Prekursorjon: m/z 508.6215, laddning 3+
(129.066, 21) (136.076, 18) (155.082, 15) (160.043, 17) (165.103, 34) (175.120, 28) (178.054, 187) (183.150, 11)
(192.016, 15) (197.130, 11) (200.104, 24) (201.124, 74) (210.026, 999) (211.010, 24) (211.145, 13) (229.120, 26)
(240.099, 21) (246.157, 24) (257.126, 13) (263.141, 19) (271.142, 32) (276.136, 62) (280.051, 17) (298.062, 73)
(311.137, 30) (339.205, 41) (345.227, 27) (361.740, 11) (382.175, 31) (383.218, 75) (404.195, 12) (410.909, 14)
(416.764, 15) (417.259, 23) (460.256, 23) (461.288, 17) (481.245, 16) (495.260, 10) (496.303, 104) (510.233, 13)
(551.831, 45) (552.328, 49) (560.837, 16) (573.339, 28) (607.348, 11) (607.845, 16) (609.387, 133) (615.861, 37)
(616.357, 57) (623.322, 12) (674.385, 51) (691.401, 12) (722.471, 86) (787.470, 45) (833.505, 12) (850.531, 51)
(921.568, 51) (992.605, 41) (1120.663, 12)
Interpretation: GAFQQAAQILLHAR
Certainty: confident
Molecular formula: C68H110N22O18
Share of listed intensity explained: 30%
Bonds covered: 12 of 13
Protein's organism: Homo sapiens
Observed mass: 1522.843 Da
Peak labels: 609.387 is y5; 496.303 is y4; 722.471 is y6; 383.218 is y3; 276.136 is b3; 616.357 is y11-NH3++; 921.568 is y8; 850.531 is y7; 552.328 is y10-NH3++; 992.605 is y9; 271.142 is int QAA; 175.120 is y1; 246.157 is y2; 417.259 is y7-NH3++; 129.066 is b2; 461.288 is y8++; 560.837 is y10++; 1120.663 is y10; 404.195 is b4; 833.505 is y7-NH3; 361.740 is y6++

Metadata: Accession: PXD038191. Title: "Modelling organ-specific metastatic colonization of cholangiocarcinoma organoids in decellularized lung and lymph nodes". The sample originates from Homo sapiens. Decellularized scaffolds homogenized, reduced, alkylated, PNGase F and trypsin digested, C18 stage-tip desalted; nanoLC 90 min gradient, Orbitrap Fusion Lumos, HCD data-dependent acquisition, label-free. Conditions of this sample: material: decellularized lung tissue. Enzyme: trypsin. The fragmentation method was HCD, and the measurements were made on Orbitrap Fusion Lumos.